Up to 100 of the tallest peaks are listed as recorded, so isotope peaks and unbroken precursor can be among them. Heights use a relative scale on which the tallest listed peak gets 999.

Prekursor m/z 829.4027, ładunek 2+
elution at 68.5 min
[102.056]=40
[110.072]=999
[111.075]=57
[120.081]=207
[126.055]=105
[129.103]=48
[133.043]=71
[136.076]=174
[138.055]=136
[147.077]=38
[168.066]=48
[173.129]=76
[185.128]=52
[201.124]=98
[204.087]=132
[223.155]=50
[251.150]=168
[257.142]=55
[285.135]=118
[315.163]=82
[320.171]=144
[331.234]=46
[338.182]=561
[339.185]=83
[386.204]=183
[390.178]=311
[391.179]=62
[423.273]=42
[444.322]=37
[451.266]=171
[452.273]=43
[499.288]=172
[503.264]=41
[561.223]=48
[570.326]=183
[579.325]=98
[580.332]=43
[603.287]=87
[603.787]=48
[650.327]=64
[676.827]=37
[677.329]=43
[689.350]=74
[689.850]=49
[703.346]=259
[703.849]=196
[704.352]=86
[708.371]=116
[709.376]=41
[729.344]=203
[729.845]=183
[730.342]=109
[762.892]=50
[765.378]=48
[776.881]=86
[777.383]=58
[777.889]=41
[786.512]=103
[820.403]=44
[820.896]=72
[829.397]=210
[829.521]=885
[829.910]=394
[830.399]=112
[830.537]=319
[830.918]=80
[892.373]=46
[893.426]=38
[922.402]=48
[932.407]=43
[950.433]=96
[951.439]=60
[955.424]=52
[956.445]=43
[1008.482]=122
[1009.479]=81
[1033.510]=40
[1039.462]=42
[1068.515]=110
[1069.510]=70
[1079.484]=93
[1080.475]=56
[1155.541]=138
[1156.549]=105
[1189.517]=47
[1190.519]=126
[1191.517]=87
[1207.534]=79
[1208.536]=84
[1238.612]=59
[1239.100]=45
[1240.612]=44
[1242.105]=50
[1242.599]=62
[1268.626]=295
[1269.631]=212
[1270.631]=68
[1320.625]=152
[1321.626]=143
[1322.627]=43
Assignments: 390.178 -> y(3) +HFS, 503.264 -> y(4) +L, 650.327 -> y(5) +F, 893.426 -> y(7) +QD, 950.433 -> y(8) +G, 1079.484 -> y(9) +E, 1207.534 -> y(10) +Q, 1320.625 -> y(11) +L, 729.344 -> y(12) 2+ +H, 201.124 -> b(2) +SL, 338.182 -> b(3) +H, 451.266 -> b(4) +L, 579.325 -> b(5) +Q, 708.371 -> b(6) +E, 765.378 -> b(7) +G, 1008.482 -> b(9) +QD, 1155.541 -> b(10) +F, 1268.626 -> b(11) +L, 703.346 -> b(12) 2+ +H, 776.881 -> b(13) 2+ +F, 1189.517 -> y(10)-H2O, 1190.519 -> y(10)-NH3, 320.171 -> b(3)-H2O, 173.129 -> a(2), 423.273 -> a(4), 820.403 -> prec-H2O 2+, 820.896 -> prec-NH3 2+, 829.397 -> prec 2+, 223.155 -> int(LH-CO), 251.150 -> int(LH), 257.142 -> int(HF-CO), 285.135 -> int(HF), 102.056 -> E immonium, 110.072 -> H immonium, 120.081 -> F immonium, 111.075 -> H immonium M+1, 339.185 -> b(3) M+1, 391.179 -> y(3) M+1, 452.273 -> b(4) M+1, 580.332 -> b(5) M+1, 703.849 -> b(12) 2+ M+1, 704.352 -> b(12) 2+ M+2, 709.376 -> b(6) M+1, 729.845 -> y(12) 2+ M+1, 730.342 -> y(12) 2+ M+2, 777.383 -> b(13) 2+ M+1, 777.889 -> b(13) 2+ M+2, 951.439 -> y(8) M+1, 1009.479 -> b(9) M+1, 1156.549 -> b(10) M+1, 1191.517 -> y(10)-NH3 M+1, 1208.536 -> y(10) M+1, 1269.631 -> b(11) M+1, 1270.631 -> b(11) M+2, 1321.626 -> y(11) M+1, 1322.627 -> y(11) M+2
Candidate: SLHLQEGQDFLHFS, confident, 99%
Molecular formula: C75H108N20O23; Intensity explained: 61%; Protein's organism: Homo sapiens; Neutral mass: 1656.791 Da; Residues whose order the peaks leave open: S1-L2, Q8-D9

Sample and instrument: Sampled organism(s): Homo sapiens. Experimental condition: extract: whole proteome; method: triplex SILAC (light/medium/heavy), basic reversed-phase fractionation, Q Exactive; silac mix: light DMSO, medium lenalidomide 1 uM, heavy lenalidomide 10 uM; fraction: 07. Fragmentation was carried out by HCD.